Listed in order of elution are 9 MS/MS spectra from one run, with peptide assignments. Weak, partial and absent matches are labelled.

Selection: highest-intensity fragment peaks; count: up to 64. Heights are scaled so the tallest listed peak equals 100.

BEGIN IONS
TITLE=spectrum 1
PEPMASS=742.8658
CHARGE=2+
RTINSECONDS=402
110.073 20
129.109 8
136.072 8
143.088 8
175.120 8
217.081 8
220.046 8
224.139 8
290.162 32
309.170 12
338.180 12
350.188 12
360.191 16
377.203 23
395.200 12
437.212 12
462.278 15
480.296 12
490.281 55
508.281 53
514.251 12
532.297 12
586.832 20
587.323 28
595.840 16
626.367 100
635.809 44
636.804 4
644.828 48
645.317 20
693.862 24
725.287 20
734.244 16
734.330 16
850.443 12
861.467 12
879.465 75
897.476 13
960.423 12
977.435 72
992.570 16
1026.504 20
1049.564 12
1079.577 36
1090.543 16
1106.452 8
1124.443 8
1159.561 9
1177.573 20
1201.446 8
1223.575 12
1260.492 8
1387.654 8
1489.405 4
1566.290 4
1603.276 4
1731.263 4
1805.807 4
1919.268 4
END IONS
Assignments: y1+ +R (175.120); y6+ (626.367); y9+ +PSS[Phospho] (977.435); y10+ +L (1090.543); y11+ +S (1177.573); b4+ (395.200); b5+ +L (508.281); b12+ (1223.575); y9-H3PO4+ (879.465); y9-NH3+ (960.423); y10-H3PO4+ (992.570); y11-H3PO4+ (1079.577); y11-H2O+ (1159.561); b3-H2O+ (290.162); b5-H2O+ (490.281); b6-H2O+ (587.323); internal-IHS (338.180); immonium H (110.073)
What it could be: {"GIHSLPSS[Phospho]PPLGSR": 0.70, "GIHSLPS[Phospho]SPPLGSR": 0.20}
The site of the modification is ambiguous.

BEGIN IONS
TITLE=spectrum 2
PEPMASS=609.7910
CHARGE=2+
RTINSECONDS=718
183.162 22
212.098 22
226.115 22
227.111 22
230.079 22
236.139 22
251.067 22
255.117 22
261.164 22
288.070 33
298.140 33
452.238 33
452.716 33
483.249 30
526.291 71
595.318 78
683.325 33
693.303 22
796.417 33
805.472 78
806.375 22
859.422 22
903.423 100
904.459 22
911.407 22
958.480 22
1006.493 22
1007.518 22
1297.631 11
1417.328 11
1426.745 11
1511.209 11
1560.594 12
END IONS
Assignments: y6+ (693.303); y7+ +I (806.375); y8+ +P (903.423); b5+ (526.291); y8-H3PO4+ (805.472); b3-H2O+ (298.140); b6-H3PO4+ (595.318)
What it could be: {"DSLPIS[Phospho]PPQGK": 0.90}
PTMs: phosphorylation on S6
Share of listed intensity explained: 41%
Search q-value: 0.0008

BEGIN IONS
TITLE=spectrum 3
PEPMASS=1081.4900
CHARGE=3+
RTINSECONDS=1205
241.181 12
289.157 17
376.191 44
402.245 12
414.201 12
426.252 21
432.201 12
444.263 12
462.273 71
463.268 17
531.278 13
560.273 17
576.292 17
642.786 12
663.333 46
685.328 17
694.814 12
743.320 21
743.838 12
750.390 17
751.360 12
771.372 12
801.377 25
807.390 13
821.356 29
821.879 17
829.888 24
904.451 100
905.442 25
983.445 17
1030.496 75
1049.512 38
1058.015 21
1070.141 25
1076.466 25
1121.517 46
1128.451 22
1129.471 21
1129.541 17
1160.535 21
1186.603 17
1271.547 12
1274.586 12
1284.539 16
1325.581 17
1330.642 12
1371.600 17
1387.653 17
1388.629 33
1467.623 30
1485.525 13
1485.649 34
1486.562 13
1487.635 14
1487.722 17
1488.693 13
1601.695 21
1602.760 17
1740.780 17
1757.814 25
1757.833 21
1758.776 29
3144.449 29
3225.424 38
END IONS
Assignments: y2+ +NR (289.157); y3+ +S (376.191); y6+ +SSI (663.333); y8+ +GS (807.390); y9+ +P (904.451); y11+ +GS[Phospho] (1128.451); y13+ +GV (1284.539); y13++ (642.786); y14+ +S (1371.600); y16+ +GG (1485.649); y16++ (743.320); y18++ +GV (821.356); b5+ (432.201); b6+ +V (531.278); b12+ (1160.535); b13+ +N (1274.586); b14+ +N (1388.629); b14++ (694.814); b16++ +VN (801.377); b17++ +G (829.888); b18+ +V (1757.814); b23++ (1058.015); y11-H3PO4+ (1030.496); y12-H3PO4+ (1129.541); y13-H3PO4+ (1186.603); y15-H3PO4+ (1330.642); y16-H3PO4+ (1387.653); y16-H2O+ (1467.623); y23-H2O++ (1076.466); b5-H2O+ (414.201); b8-NH3+ (685.328); b18-NH3+ (1740.780); b29-NH3++ (1325.581)
What it could be: {"TGSSVVGNHSFSNNVNGVGGSGVGS[Phospho]PGSSSISNR": 0.99}
PTMs: phosphorylation on S25
Share of listed intensity explained: 56%
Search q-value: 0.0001

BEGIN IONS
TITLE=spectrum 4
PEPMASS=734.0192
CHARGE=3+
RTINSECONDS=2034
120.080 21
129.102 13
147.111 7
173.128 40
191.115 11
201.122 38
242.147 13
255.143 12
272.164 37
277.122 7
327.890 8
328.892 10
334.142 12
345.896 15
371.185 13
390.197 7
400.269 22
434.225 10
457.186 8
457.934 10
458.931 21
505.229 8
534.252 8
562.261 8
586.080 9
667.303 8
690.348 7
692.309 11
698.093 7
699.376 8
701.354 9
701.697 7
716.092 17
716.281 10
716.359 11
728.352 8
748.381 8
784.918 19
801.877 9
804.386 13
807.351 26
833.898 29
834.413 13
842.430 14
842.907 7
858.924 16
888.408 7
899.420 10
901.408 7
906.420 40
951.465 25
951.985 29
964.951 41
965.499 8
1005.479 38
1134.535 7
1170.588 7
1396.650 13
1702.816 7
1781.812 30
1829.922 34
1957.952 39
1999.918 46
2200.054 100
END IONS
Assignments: y1+ +K (147.111); y3+ +PR (400.269); y9++ (562.261); y12+ +SSV (1396.650); y13++ +V (748.381); y15++ +GN (833.898); y16+ +D (1781.812); y17++ +F (964.951); y18+ +A (1999.918); b2+ +SL (201.122); b3+ +A (272.164); b5+ +FD (534.252); b8+ +GNV (804.386); y1-H2O+ (129.102); y6-H2O+ (834.413); y13-H3PO4++ (699.376); y15-H3PO4++ (784.918); y16-H3PO4++ (842.430); y18-H3PO4++ (951.465); b17-H3PO4+ (1702.816); a2+ (173.128); precursor-H3PO4+++ (701.354); precursor-NH3+++ (728.352); immonium F (120.080)
What it could be: {"SLAFDGNVSSVVGDRES[Phospho]PRK": 0.85}
PTMs: phosphorylation on S17
Share of listed intensity explained: 43%
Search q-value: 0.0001

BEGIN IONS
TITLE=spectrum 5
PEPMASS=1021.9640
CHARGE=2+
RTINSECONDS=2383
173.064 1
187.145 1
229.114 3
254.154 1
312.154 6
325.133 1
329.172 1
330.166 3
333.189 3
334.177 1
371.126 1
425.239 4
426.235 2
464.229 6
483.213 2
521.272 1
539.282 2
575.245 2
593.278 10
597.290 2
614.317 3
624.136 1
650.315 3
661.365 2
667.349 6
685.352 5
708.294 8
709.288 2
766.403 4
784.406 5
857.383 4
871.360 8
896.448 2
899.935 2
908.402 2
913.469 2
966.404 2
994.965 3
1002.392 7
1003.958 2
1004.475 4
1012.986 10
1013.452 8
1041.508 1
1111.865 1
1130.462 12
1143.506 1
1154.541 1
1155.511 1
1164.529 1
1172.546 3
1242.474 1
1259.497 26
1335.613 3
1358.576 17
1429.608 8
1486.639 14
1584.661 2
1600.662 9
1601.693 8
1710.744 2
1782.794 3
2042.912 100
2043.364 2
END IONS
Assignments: y3+ +ASR (333.189); y4+ +M (464.229); y5+ +E (593.278); y6+ +D (708.294); y7+ +Y (871.360); y8+ +M (1002.392); y9+ +Q (1130.462); y10+ +E (1259.497); y11+ +V (1358.576); y12+ +A (1429.608); y13+ +G (1486.639); y14+ +N (1600.662); y15++ +L (857.383); b2+ +DL (229.114); b3+ +T (330.166); b6+ +LNG (614.317); b7+ +A (685.352); b8+ +V (784.406); b9+ +E (913.469); b10+ +Q (1041.508); b11+ +M (1172.546); b12+ +Y (1335.613); b15+ +DEM (1710.744); y10-NH3+ (1242.474); b3-H2O+ (312.154); b4-H2O+ (425.239); b5-H2O+ (539.282); b6-NH3+ (597.290); b7-H2O+ (667.349); b8-H2O+ (766.403); b9-NH3+ (896.448); b11-H2O+ (1154.541); precursor-NH3++ (1013.452); precursor+ (2042.912)
What it could be: {"DLTLNGAVEQMYDEMASR": 0.99}
PTMs: none
Share of listed intensity explained: 82%
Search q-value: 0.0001

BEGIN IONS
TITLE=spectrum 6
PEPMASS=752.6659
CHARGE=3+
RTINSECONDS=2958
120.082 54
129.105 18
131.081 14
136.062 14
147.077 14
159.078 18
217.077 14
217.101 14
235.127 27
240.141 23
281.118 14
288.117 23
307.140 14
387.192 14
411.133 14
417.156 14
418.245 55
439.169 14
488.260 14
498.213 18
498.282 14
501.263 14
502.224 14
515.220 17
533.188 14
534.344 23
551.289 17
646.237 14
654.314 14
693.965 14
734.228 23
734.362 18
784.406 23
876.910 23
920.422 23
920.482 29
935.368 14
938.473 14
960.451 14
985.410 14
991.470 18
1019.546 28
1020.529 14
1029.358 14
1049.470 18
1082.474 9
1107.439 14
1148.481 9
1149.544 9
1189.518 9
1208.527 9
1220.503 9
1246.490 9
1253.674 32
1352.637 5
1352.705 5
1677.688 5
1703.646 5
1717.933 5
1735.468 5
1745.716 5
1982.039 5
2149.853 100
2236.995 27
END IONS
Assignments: y4+ (534.344); y8+ (920.482); y9+ +V (1019.546); y11+ +PH (1253.674); y16++ (876.910); y17++ +S (920.422); y19++ +EE (1049.470); b2+ +SA (159.078); b3+ +E (288.117); b4+ +E (417.156); y3-NH3+ (418.245); y15-H3PO4++ (784.406); a2+ (131.081); immonium F (120.082)
What it could be: {"SAEESSSSAS[Phospho]PHVVDGDVLFR": 0.60, "SAEESSSS[Phospho]ASPHVVDGDVLFR": 0.15, "SAEESSS[Phospho]SASPHVVDGDVLFR": 0.10}
The site of the modification is ambiguous.

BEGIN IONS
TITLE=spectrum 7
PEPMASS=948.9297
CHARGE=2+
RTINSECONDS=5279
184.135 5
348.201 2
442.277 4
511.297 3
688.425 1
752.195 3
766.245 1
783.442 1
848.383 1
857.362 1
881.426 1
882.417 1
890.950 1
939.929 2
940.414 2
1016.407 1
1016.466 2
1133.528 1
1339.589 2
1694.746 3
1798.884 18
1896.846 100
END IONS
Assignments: y4+ (442.277); y8+ (881.426); y10+ +HD (1133.528); y5-H3PO4+ (511.297); y8-H3PO4+ (783.442); precursor-H2O++ (939.929); precursor-NH3++ (940.414); precursor+ (1896.846)
What it could be: {"ASLYEAEHDGSKS[Phospho]PVAR": 0.85}
PTMs: phosphorylation on S13
Share of listed intensity explained: 72%

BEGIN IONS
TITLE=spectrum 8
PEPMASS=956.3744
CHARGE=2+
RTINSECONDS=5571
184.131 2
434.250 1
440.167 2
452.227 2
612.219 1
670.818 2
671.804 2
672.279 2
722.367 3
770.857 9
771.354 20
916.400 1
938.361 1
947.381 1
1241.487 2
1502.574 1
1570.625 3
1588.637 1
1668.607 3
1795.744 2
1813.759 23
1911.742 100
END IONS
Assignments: y4+ (452.227); y11+ (1241.487); y14+ +PS[Phospho]Y (1668.607); y14-H3PO4+ (1570.625); precursor-H2O++ (947.381); precursor+ (1911.742)
What it could be: {"SRPS[Phospho]YGEEESEEGGYR": 0.30, "S[Phospho]RPSYGEEESEEGGYR": 0.25}
The site of the modification is ambiguous.

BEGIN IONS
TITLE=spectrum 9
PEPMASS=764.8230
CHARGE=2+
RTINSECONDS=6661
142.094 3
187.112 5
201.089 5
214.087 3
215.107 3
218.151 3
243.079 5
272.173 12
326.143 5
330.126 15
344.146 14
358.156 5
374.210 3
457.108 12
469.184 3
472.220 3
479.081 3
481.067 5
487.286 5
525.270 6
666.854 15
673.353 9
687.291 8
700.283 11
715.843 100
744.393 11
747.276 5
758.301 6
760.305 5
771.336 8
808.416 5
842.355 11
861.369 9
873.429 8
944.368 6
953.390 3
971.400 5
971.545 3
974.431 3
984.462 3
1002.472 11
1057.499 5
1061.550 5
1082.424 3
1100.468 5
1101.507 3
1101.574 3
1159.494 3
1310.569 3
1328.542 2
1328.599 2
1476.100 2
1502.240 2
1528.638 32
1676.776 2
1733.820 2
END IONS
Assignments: y2+ +AK (218.151); y6+ (700.283); y7+ +A (771.336); y8+ +A (842.355); y9+ +E (971.400); y10+ +E (1100.468); y12+ +EV (1328.542); b2+ +AE (201.089); b3+ +E (330.126); b6+ +VEE (687.291); b7+ +A (758.301); b9+ +AD (944.368); y4-H3PO4+ (374.210); y5-H3PO4+ (487.286); y7-H3PO4+ (673.353); y8-H3PO4+ (744.393); y9-H3PO4+ (873.429); y9-H2O+ (953.390); y10-H3PO4+ (1002.472); y10-H2O+ (1082.424); y12-H2O+ (1310.569); precursor-H3PO4++ (715.843); precursor+ (1528.638); internal-EEV (358.156)
What it could be: {"AEEVEEAADLSS[Phospho]AK": 0.55, "AEEVEEAADLS[Phospho]SAK": 0.40}
The site of the modification is ambiguous.

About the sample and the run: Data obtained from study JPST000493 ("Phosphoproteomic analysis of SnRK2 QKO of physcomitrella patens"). Sample conditions: organism: Physcomitrella patens. The digesting enzyme was trypsin. These spectra were measured on TripleTOF 5600.